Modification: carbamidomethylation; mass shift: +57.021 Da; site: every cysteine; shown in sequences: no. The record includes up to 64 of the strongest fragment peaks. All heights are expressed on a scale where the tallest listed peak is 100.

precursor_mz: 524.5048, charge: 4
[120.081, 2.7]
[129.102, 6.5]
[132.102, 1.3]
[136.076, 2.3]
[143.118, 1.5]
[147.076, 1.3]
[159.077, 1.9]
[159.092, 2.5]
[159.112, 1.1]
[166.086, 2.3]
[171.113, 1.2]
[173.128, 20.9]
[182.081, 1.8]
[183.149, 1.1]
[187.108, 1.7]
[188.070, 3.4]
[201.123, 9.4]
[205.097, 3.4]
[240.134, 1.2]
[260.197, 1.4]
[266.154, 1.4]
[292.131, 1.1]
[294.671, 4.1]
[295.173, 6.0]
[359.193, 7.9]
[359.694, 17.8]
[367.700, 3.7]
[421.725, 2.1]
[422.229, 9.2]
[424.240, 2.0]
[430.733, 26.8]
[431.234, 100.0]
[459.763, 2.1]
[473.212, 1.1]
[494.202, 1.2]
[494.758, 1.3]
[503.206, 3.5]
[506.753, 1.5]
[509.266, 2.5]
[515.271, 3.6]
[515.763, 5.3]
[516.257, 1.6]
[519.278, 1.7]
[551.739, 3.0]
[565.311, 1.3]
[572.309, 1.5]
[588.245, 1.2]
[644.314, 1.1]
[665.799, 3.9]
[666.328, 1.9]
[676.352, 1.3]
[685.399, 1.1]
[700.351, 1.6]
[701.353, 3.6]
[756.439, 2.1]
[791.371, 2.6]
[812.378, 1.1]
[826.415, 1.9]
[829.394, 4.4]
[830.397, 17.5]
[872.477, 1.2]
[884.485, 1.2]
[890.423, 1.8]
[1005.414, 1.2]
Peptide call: RGGSDDSSKDPIDVNYEKL - strong
Theoretical neutral mass: 2093.9865 Da; Error: +1.7 ppm; Intensity explained: 6%; Taxon: Homo sapiens; Neutral mass: 2093.990 Da; Residues the ladder does not order: R1-D5, S7-D10, I12-D13, V14-E17
Labelled peaks:
y1	132.102
y2	260.197
b5	473.212
b6	588.245
b10	1005.414
b10^2+	503.206
b11^2+	551.739
b13^2+	665.799
b10-H2O^2+	494.202
imm(Y)	136.076

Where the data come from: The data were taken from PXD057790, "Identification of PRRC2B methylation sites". The sample material stems from Homo sapiens. The sample: strain: HEK 293T; extract: chymotrypsin digest. Digested with chymotrypsin. Fragmentation by HCD; spectra measured on Q Exactive.